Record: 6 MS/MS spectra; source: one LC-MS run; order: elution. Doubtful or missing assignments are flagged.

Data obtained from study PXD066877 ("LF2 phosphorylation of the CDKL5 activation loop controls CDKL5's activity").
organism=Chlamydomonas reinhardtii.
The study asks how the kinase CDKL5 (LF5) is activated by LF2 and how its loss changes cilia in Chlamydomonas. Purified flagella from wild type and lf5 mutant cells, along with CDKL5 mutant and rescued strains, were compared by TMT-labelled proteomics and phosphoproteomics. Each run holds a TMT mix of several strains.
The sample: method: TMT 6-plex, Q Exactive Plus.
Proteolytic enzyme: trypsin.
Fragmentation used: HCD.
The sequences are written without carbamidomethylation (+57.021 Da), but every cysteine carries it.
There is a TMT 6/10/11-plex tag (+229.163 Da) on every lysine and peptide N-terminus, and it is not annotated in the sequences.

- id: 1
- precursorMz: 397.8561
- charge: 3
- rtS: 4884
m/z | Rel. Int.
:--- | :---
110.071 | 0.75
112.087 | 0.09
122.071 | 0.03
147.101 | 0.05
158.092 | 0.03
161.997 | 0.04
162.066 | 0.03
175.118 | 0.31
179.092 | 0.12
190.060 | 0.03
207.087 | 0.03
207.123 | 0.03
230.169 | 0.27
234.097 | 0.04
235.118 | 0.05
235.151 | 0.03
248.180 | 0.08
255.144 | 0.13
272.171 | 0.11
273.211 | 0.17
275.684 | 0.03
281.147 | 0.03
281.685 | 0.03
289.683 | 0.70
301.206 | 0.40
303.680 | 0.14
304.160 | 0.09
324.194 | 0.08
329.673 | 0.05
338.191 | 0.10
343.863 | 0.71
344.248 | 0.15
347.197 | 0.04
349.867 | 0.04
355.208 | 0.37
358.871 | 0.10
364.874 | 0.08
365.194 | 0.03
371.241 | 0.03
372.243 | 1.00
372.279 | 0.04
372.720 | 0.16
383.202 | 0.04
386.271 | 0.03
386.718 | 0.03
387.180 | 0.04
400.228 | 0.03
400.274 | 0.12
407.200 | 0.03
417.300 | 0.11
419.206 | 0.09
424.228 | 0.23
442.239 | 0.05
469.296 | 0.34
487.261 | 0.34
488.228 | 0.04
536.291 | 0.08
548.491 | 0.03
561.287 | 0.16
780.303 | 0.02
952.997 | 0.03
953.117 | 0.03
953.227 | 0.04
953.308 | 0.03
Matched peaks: 110.071 -> H immonium; 112.087 -> R-NH3 immonium; 158.092 -> y1-NH3; 175.118 -> y1; 207.123 -> PH-CO internal; 230.169 -> intact tag; 235.118 -> PH internal; 273.211 -> a1; 301.206 -> b1; 303.680 -> b4++; 338.191 -> b5-H3PO4++; 344.248 -> a2; 355.208 -> y3-CH4SO; 365.194 -> parent-H3PO4+++; 372.243 -> b2; 386.718 -> b6-H3PO4++; 387.180 -> b5++; 419.206 -> y3; 469.296 -> b3; 488.228 -> y4-H3PO4
Top candidate: AAPHS(ph)PM(ox)R
Assignment confidence: 90%
Other candidates: AAPHS(ph)M(ox)PR (confidence 5%)

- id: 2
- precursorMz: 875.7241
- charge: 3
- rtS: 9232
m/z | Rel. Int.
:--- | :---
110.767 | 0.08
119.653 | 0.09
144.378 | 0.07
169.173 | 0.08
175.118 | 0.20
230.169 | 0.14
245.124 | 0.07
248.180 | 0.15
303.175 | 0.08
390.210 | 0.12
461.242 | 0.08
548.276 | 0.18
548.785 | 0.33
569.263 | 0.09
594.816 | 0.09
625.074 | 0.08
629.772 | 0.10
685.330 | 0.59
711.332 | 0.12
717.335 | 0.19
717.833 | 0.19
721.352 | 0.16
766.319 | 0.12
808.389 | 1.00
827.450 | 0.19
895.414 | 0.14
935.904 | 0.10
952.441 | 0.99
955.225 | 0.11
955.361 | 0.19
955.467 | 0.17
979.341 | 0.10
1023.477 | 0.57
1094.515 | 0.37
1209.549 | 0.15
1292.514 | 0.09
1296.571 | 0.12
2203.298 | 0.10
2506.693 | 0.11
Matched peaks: 175.118 -> y1; 230.169 -> intact tag; 303.175 -> y3; 390.210 -> y4; 461.242 -> y5; 548.276 -> y6; 629.772 -> b11++; 711.332 -> y7; 717.335 -> b14-H3PO4++; 717.833 -> b14-H3PO4++ 13C; 766.319 -> b14++; 808.389 -> y8; 895.414 -> y9; 952.441 -> y10; 1023.477 -> y11; 1094.515 -> y12; 1209.549 -> y13; 1296.571 -> y14
Top candidate: RM(ox)STAGGS(ph)AGGASDAAGSPYSASAGR
Assignment confidence: 40%
Other candidates: RM(ox)S(ph)TAGGSAGGASDAAGSPYSASAGR (confidence 35%); RM(ox)ST(ph)AGGSAGGASDAAGSPYSASAGR (confidence 20%)

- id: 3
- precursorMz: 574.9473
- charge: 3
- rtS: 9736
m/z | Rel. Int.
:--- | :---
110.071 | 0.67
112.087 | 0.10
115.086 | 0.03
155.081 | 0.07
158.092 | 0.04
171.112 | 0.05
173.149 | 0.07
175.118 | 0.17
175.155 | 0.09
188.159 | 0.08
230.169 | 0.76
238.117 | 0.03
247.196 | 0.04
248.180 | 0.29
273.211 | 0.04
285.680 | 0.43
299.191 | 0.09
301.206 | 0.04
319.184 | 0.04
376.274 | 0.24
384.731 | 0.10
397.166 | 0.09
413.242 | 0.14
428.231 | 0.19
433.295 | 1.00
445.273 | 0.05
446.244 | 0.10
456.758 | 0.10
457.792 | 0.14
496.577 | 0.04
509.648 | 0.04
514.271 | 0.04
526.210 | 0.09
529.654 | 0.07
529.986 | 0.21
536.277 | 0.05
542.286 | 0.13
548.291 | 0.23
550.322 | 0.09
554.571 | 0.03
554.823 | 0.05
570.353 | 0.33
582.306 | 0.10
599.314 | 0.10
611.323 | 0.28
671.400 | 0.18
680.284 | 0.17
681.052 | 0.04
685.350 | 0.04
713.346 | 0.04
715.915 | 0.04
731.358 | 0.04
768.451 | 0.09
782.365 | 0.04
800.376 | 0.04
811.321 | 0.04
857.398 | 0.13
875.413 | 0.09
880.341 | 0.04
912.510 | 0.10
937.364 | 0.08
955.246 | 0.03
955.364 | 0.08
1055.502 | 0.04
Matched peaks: 110.071 -> H immonium; 155.081 -> PG internal; 230.169 -> intact tag; 285.680 -> y3++; 376.274 -> y1; 384.731 -> y5++; 397.166 -> b1; 413.242 -> y6++; 428.231 -> b2-H3PO4; 433.295 -> y2; 456.758 -> y7++; 526.210 -> b2; 542.286 -> parent-H3PO4+++; 570.353 -> y3; 582.306 -> b4-H3PO4; 599.314 -> y10++; 671.400 -> y4; 680.284 -> b4; 713.346 -> b5-H3PO4; 768.451 -> y5; 800.376 -> b6-H3PO4; 811.321 -> b5; 857.398 -> b7-H3PO4; 880.341 -> b6-H2O; 912.510 -> y7; 937.364 -> b7-H2O; 1055.502 -> b9-H3PO4
Top candidate: S(ph)EPGMSGPTHGK
Assignment confidence: 99%
Other candidates: none in contention

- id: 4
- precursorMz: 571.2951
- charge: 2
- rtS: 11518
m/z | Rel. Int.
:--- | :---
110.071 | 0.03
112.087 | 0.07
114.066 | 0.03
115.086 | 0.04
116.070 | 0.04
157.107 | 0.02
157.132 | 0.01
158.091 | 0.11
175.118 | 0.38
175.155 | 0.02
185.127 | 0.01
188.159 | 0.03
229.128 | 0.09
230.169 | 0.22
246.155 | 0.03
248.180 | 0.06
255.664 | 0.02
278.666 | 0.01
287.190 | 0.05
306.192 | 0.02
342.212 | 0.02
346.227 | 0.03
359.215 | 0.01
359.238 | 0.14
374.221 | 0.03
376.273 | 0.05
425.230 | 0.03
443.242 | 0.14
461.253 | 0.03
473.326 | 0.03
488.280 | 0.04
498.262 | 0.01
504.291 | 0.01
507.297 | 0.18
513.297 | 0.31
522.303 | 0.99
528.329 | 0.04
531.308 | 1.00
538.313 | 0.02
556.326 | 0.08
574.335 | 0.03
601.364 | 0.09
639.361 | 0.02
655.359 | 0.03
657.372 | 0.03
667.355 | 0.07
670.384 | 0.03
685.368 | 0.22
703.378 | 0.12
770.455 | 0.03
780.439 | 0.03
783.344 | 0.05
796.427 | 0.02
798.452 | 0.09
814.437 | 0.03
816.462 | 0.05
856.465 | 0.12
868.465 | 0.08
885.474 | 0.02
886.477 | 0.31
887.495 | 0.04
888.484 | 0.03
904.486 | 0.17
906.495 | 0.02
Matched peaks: 112.087 -> R-NH3 immonium; 157.107 -> y1-H2O; 157.132 -> LA-CO internal; 158.091 -> y1-NH3; 175.118 -> y1; 185.127 -> LA internal; 229.128 -> y2-NH3; 230.169 -> intact tag; 246.155 -> y2; 287.190 -> b1; 342.212 -> y3-NH3; 346.227 -> a2; 359.238 -> y3; 374.221 -> b2; 443.242 -> b3-H3PO4; 488.280 -> y4; 522.303 -> parent-H3PO4++; 556.326 -> b4-H3PO4; 601.364 -> y5; 670.384 -> y6-H3PO4; 685.368 -> b5-H3PO4; 783.344 -> b5; 798.452 -> b6-H3PO4
Top candidate: GSS(ph)IELAR
Assignment confidence: 99%
Other candidates: none in contention

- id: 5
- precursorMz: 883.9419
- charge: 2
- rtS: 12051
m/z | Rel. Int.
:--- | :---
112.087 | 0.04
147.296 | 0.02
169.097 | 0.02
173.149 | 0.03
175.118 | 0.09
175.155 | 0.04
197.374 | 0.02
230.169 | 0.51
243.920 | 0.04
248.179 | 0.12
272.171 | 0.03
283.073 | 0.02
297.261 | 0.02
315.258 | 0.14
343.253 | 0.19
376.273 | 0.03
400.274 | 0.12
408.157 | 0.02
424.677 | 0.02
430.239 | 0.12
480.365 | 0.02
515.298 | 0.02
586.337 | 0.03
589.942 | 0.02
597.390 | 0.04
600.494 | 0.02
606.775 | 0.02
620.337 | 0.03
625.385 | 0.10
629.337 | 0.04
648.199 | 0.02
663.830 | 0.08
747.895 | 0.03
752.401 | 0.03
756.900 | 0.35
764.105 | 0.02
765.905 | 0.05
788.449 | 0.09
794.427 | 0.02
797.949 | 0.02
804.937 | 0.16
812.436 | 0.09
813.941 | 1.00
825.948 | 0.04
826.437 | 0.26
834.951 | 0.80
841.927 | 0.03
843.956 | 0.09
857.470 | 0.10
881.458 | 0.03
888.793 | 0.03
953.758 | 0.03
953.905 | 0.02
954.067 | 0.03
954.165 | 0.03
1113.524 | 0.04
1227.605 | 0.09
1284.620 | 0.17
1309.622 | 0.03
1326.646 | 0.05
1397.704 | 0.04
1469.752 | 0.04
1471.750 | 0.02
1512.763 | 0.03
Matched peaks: 112.087 -> R-NH3 immonium; 175.118 -> y1; 230.169 -> intact tag; 315.258 -> a1; 343.253 -> b1; 400.274 -> b2; 430.239 -> y4; 586.337 -> y5; 597.390 -> a5; 620.337 -> b10-H3PO4++; 625.385 -> b5; 663.830 -> y13-H3PO4++; 747.895 -> b13-H3PO4++; 788.449 -> b6; 794.427 -> y7-H2O; 812.436 -> y7; 834.951 -> parent-H3PO4++; 857.470 -> b7-H3PO4; 881.458 -> y8-H3PO4; 1326.646 -> y13-H3PO4
Top candidate: LGPGAYS(ph)PERPTGR
Assignment confidence: 99%
Other candidates: none in contention

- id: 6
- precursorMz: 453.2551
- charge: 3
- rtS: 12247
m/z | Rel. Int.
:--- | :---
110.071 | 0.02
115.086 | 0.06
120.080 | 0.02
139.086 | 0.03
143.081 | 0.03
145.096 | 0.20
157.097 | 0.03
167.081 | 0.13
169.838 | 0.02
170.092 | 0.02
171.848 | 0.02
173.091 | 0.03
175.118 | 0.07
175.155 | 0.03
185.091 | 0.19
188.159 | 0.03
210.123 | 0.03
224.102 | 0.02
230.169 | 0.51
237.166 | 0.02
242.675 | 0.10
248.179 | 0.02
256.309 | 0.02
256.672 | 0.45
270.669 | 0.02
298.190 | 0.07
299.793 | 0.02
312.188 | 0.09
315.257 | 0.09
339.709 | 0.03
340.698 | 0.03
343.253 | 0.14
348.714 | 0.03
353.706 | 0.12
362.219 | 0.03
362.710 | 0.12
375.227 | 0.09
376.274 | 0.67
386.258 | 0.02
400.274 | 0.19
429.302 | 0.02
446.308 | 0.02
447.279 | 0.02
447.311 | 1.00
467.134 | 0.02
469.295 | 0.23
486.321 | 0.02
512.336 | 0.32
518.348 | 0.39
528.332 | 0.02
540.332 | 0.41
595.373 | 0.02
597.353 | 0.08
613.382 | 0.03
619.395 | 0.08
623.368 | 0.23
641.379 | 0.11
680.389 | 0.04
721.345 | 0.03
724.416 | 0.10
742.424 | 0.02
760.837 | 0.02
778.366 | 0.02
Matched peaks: 115.086 -> AA-CO internal; 143.081 -> AA internal; 145.096 -> AT-CO internal; 173.091 -> AT internal; 230.169 -> intact tag; 315.257 -> a1; 343.253 -> b1; 376.274 -> y1; 400.274 -> b2; 429.302 -> y2-H2O; 447.311 -> y2; 469.295 -> b3-H3PO4; 518.348 -> y3; 540.332 -> b4-H3PO4; 619.395 -> y4; 641.379 -> b5-H3PO4; 721.345 -> b5-H2O; 742.424 -> b6-H3PO4
Top candidate: LGS(ph)ATTAAK
Assignment confidence: 99%
Other candidates: none in contention